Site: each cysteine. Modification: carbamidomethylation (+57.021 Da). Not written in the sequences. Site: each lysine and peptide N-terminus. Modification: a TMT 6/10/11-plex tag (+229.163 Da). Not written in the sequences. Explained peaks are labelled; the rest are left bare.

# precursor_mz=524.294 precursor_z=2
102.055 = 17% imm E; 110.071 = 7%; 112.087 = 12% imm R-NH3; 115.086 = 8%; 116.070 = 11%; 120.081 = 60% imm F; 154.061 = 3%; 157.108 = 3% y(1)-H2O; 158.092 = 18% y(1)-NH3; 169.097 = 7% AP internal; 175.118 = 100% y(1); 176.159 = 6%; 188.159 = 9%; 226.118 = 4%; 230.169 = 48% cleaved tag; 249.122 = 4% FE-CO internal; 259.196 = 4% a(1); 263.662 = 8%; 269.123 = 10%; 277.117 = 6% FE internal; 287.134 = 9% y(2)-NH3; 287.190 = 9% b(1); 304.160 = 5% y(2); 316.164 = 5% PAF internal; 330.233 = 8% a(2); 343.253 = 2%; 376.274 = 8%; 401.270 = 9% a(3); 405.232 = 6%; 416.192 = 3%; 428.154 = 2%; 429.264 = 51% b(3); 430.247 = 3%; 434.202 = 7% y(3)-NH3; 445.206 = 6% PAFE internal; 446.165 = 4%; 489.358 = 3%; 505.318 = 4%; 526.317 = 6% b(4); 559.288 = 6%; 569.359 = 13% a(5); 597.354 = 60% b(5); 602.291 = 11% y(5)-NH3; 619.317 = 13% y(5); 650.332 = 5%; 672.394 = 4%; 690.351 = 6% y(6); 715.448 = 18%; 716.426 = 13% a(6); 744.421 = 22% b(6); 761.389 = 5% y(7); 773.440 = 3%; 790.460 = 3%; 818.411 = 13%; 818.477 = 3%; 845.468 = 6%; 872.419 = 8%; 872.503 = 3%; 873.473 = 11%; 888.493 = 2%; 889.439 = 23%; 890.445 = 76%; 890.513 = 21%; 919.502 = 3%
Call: GAAPAFER (99%)
Monoisotopic mass: 1046.5712 Da
Bonds covered: 7 of 7
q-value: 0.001
From protein: HECT-type E3 ubiquitin transferase (NEMVEDRAFT_v1g158690, A7RHD7)
Position in protein: 301-308
Organism: Nematostella vectensis
Order not fixed by the main ion series: none

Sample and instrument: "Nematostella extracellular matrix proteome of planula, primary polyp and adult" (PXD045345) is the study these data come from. The sample under study is from Nematostella vectensis. The sample: material: decellularized mesoglea (extracellular matrix). Digestion was done with trypsin. For these measurements the instrument was Q Exactive.